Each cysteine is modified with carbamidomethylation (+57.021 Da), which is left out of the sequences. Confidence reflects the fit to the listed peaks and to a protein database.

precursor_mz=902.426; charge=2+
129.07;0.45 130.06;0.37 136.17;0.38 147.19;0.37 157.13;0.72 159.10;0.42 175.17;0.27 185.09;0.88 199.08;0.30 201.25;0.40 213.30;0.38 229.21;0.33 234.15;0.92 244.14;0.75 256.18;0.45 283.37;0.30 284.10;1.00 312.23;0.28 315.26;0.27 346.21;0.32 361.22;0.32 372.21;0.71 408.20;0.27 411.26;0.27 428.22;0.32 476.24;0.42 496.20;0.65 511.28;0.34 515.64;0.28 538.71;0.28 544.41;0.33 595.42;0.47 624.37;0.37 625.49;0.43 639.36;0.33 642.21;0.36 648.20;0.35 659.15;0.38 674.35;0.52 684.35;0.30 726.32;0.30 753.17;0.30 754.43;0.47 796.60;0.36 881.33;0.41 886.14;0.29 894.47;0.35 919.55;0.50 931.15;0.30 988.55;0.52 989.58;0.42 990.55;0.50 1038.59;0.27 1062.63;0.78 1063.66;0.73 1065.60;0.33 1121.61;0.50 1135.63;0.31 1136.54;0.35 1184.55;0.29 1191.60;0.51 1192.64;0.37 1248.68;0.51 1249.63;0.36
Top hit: AINEQIM[Oxidation]SFDYEISK (confident)
PTMs: oxidation on M7
Elemental formula: C79H122N18O28S
Bonds covered: 10 of 14
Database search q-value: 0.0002
Organism: Arabidopsis thaliana
Ion assignments:
* 129.07 = y1-H2O
* 136.17 = Imm-Y
* 147.19 = y1
* 157.13 = a2
* 185.09 = b2
* 234.15 = y2
* 411.26 = b4-NH3
* 428.22 = b4
* 476.24 = y4
* 639.36 = y5
* 754.43 = y6
* 988.55 = y8
* 1135.63 = y9
* 1248.68 = y10
* 1249.63 = y10 M+1

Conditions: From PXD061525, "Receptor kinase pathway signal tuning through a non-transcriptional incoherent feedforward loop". The specimen is from Arabidopsis thaliana. Recorded for this sample: treatment: mock; material: seedlings; time: 2 h treatment; extract: anti-GFP immunoprecipitate, MAKR5 gel band 60-100 kDa. The proteins underwent trypsin digestion. The measurements were made on Orbitrap Fusion. Low-resolution MS/MS; allow 0.5 m/z on fragment masses.